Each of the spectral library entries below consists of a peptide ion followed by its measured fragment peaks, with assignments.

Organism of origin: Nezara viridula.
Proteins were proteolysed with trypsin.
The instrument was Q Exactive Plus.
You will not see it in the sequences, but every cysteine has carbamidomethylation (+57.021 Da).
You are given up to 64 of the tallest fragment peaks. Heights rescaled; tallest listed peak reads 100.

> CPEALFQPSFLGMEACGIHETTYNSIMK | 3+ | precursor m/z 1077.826
<peaks>
- 227.1014 6 (int PE)
- 241.0633 8
- 258.0899 17 (b2)
- 276.1336 7 (int FQ)
- 278.1526 14 (y2)
- 298.1385 14 (int PEA)
- 332.1604 5 (int PSF)
- 370.1047 7
- 387.1321 47 (b3)
- 391.2371 4 (y3)
- 411.2227 9 (int PEAL)
- 428.2483 4
- 430.1736 9 (a4)
- 440.1599 6 (b4-H2O)
- 441.1426 14
- 458.1692 61 (b4)
- 478.2694 8 (y4)
- 543.2580 21 (a5)
- 554.2266 10
- 558.2916 6 (int PEALF)
- 571.2532 49 (b5)
- 592.3106 8 (y5)
- 612.2866 8 (y10^2+)
- 673.2988 5
- 690.3249 11 (a6)
- 701.2985 5
- 718.3212 32 (b6)
- 735.3470 11
- 755.3685 6 (y6)
- 762.3438 6
- 828.3702 5 (b7-H2O)
- 829.3556 5 (b7-NH3)
- 833.3731 5
- 846.3792 37 (b7)
- 856.4283 5 (y7)
- 957.4650 12 (y8)
- 971.4244 10 (y17^2+)
- 1027.9674 7 (y18^2+)
- 1072.1526 10 (prec-NH3^3+)
- 1086.5139 12 (y9)
- 1101.5013 5 (y19^2+)
- 1145.5178 7
- 1163.5139 5
- 1184.5455 8 (y21-H2O^2+)
- 1185.0410 13 (y21-NH3^2+)
- 1193.5479 100 (y21^2+)
- 1223.5717 27 (y10)
- 1248.5902 10
- 1249.0712 31 (y22-NH3^2+)
- 1257.5879 8 (y22^2+)
- 1314.0863 4
- 1331.1187 22 (y23^2+)
- 1331.6116 44 (y23^2+ 13C)
- 1387.6515 12 (y24^2+)
- 1393.6781 10 (y12)
- 1423.1686 4 (y25^2+)
- 1423.6653 9 (y25^2+ 13C)
- 1553.6957 10 (y13)
- 1624.7467 11 (y14)
- 1753.7690 7 (y15)
- 1941.8608 15 (y17)
- 2054.9141 4 (y18)
- 2386.1331 4
- 2387.0869 7
</peaks>
ID confidence: very strong

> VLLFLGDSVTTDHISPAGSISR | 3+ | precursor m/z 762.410
<peaks>
- 159.0909 5
- 175.1186 5 (y1)
- 183.1488 6
- 185.1645 65 (a2)
- 197.1281 5
- 199.1798 7 (int LL-CO)
- 201.1233 2 (int VT)
- 213.1593 87 (b2)
- 227.1746 8 (int LL)
- 233.1642 29 (int LF-CO)
- 260.0871 5 (int GDS)
- 261.1588 34 (int LF)
- 281.2211 8
- 326.2432 41 (b3)
- 328.1497 3
- 360.2281 12
- 374.2426 17 (int LLF)
- 428.2894 5
- 445.3153 10 (a4)
- 446.2224 2
- 454.2278 5
- 473.3127 13 (b4)
- 487.3300 3 (int LLFL)
- 512.7817 8 (y10^2+)
- 620.8184 5 (y12^2+)
- 661.3614 15
- 671.3386 14 (y13^2+)
- 687.3765 37 (y7)
- 712.3363 7
- 712.8340 8
- 720.8731 7 (y14^2+)
- 764.3903 27 (y15^2+)
- 774.4086 71 (y8)
- 813.3351 7
- 821.9081 10 (y16^2+)
- 822.4039 15 (y16^2+ 13C)
- 823.3838 3
- 831.8919 5
- 841.4052 11 (y17-H2O^2+)
- 850.4146 100 (y17^2+)
- 887.4958 19 (y9)
- 889.4697 2
- 898.4417 11 (y18-NH3^2+)
- 906.9573 73 (y18^2+)
- 926.4107 10
- 970.4432 3
- 971.4725 11
- 980.4897 55 (y19^2+)
- 1011.5043 2
- 1013.4576 3
- 1024.5542 23 (y10)
- 1028.5210 6 (y20-NH3^2+)
- 1037.0339 37 (y20^2+)
- 1039.5055 6
- 1073.4764 2
- 1077.5204 7
- 1126.5385 3
- 1139.5742 14 (y11)
- 1152.6932 3
- 1186.5709 9
- 1213.5267 2
- 1240.6278 14 (y12)
- 1299.6476 4
- 1341.6735 22 (y13)
</peaks>
ID confidence: very strong

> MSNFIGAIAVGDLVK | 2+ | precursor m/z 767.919
<peaks>
- 120.0805 6 (immonium F)
- 129.1022 3 (y1-H2O)
- 130.0862 3 (y1-NH3)
- 136.0754 1
- 146.0629 3
- 147.1122 7 (y1)
- 159.0912 1
- 191.0847 3 (a2)
- 202.0813 6 (int SN)
- 219.0787 7 (b2)
- 233.1647 3 (int FI-CO)
- 234.1226 12 (int NF-CO)
- 242.1480 2 (int IGA)
- 246.1797 4 (y2)
- 261.1589 3 (int FI)
- 262.1180 8 (int NF)
- 273.1324 4
- 286.1391 3 (int GDL)
- 313.1857 3 (int GAIA)
- 315.1105 10 (b3-H2O)
- 331.1388 2 (int SNF-H2O)
- 333.1212 32 (b3)
- 349.1487 13 (int SNF)
- 359.2639 7 (y3)
- 375.2009 6 (int NFI)
- 385.2061 3 (int VGDL)
- 412.2550 4
- 417.2104 5
- 435.1692 4
- 445.2088 3
- 452.1950 30 (a4)
- 456.2436 3
- 462.1790 2 (b4-H2O)
- 462.2355 4 (int SNFI)
- 474.2916 5 (y4)
- 480.1894 29 (b4)
- 531.3119 18 (y5)
- 548.2537 9
- 565.2783 6 (a5)
- 576.2474 3 (b5-NH3)
- 584.3006 3
- 593.2745 4 (b5)
- 630.3805 14 (y6)
- 669.3902 2
- 669.7050 2
- 676.3106 2
- 683.3687 2
- 697.3865 8
- 701.4169 27 (y7)
- 704.3046 3 (b7-NH3)
- 721.3300 1 (b7)
- 758.4191 3
- 796.4487 5
- 814.4996 18 (y8)
- 885.5383 14 (y9)
- 903.5534 3
- 942.5580 100 (y10)
- 1004.0418 3
- 1004.5638 2
- 1055.6434 36 (y11)
- 1202.7128 7 (y12)
- 1233.6202 2
- 1316.7377 3
- 1403.7849 2 (y14)
</peaks>
ID confidence: very strong

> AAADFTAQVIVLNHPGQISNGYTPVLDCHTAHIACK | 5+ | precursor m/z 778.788
<peaks>
- 301.1501 8 (a4)
- 307.1426 15 (y2)
- 329.1445 11 (b4)
- 365.1923 5 (int LNH)
- 378.1803 20 (y3)
- 417.1765 6
- 425.2395 6 (int PVLD)
- 448.2195 8 (a5)
- 476.2113 9 (b5)
- 488.2120 5
- 491.2625 7 (y4)
- 507.9157 23 (y13^3+)
- 541.5969 7 (y14^3+)
- 549.2534 14 (y9^2+)
- 559.2524 6 (b6-H2O)
- 577.2615 10 (b6)
- 606.7653 5 (y10^2+)
- 607.2674 6 (y10^2+ 13C)
- 628.3235 8 (y5)
- 630.2886 5 (b7-H2O)
- 647.3242 6
- 648.2986 9 (b7)
- 663.3079 20 (y11^2+)
- 699.3597 6 (y6)
- 712.8455 8 (y12^2+)
- 713.3420 10 (y12^2+ 13C)
- 733.3517 5
- 752.3624 6 (y13-H2O^2+)
- 761.3677 100 (y13^2+)
- 776.3557 17 (b8)
- 800.4019 8 (y7)
- 802.8970 5
- 811.8925 34 (y14^2+)
- 847.4382 5
- 857.4196 5 (b9-H2O)
- 859.4647 6
- 875.4242 21 (b9)
- 893.4236 5 (y15^2+)
- 894.4184 5
- 898.0901 5
- 921.9309 8 (y16^2+)
- 929.4481 7
- 935.1160 7 (y25^3+)
- 937.4583 7 (y8)
- 962.1327 6
- 968.1566 10
- 968.4798 22
- 978.9574 9 (y17^2+)
- 979.4581 11 (y17^2+ 13C)
- 988.5043 9 (b10)
- 1005.8359 11 (y27^3+)
- 1022.4648 8 (y18^2+)
- 1033.1794 5
- 1038.8558 5 (y28^3+)
- 1053.0283 5
- 1070.5302 6
- 1097.5013 8 (y9)
- 1117.5697 6
- 1144.5573 5
- 1211.5676 5 (y22-NH3^2+)
- 1212.5334 12 (y10)
- 1220.0941 8
- 1325.6069 9 (y11)
- 1521.7285 11 (y13)
</peaks>
ID confidence: very strong